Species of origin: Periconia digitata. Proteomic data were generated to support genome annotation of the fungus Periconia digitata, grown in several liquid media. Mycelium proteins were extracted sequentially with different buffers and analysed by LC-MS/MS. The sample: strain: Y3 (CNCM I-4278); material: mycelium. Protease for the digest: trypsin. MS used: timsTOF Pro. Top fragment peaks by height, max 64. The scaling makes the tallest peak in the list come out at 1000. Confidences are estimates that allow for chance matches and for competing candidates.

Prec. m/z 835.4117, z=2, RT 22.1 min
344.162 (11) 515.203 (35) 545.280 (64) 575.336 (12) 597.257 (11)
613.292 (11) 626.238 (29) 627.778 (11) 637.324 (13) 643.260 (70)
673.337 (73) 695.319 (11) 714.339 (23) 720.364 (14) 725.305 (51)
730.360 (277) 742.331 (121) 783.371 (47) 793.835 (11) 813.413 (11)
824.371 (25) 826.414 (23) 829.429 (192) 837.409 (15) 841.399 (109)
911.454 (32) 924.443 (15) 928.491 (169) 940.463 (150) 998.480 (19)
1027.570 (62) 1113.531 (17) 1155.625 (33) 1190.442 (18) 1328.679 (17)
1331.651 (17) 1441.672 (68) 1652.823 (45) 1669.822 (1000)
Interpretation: VENGDQVVVGQC(+57.02)RPL
Match probability: 99%
Formula: C69H116N22O24S; Precursor error: -9.9 ppm; Intensity explained: 89%; Species: Periconia digitata; Measured neutral mass: 1668.809 Da; Cleavage: one end was not made by the enzyme
Explained peaks: b5 at 515.203, y4 at 545.280, b6-NH3 at 626.238, b6 at 643.260, y5 at 673.337, a7 at 714.339, b7-NH3 at 725.305, y6 at 730.360, b7 at 742.331, b8-NH3 at 824.371, precursor-H2O++ at 826.414, y7 at 829.429, b8 at 841.399, y8-NH3 at 911.454, y8 at 928.491, b9 at 940.463, y9 at 1027.570, y10 at 1155.625, b13 at 1441.672, precursor at 1669.822